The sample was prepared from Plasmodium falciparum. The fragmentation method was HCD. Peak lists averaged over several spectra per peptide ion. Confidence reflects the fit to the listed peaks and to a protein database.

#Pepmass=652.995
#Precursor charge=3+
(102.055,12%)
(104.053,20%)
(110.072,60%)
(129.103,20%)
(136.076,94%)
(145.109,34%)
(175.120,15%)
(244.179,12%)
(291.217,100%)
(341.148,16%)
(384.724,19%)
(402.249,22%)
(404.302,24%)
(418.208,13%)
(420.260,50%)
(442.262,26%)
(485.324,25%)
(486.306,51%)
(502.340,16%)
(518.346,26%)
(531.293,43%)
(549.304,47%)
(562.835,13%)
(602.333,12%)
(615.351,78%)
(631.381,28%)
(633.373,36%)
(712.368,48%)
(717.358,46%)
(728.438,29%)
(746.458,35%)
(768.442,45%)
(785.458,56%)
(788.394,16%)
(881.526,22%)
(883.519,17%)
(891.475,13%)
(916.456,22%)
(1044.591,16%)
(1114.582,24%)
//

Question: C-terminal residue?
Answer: Lysine (K)

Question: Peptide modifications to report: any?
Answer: Yes, record an iTRAQ 4-plex tag on the N-terminus and an iTRAQ 4-plex tag on K14.

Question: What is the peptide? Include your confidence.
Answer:
1. [iTRAQ4plex]-LLDEIGVDDMYEEK[iTRAQ4plex] (0.99)

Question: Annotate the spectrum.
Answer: 102.055 -> immonium E, 104.053 -> immonium M, 136.076 -> immonium Y, 145.109 -> whole tag, 291.217 -> y1, 402.249 -> y2-18, 420.260 -> y2, 486.306 -> b3, 531.293 -> y3-18, 549.304 -> y3, 615.351 -> b4, 712.368 -> y4, 728.438 -> b5, 785.458 -> b6, 1114.582 -> b9

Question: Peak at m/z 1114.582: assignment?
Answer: The ion observed at m/z 1114.582 is b9. It represents the first 9 residues (LLDEIGVDD), charge 1+.

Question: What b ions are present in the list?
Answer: b3, b4, b5, b6 and b9.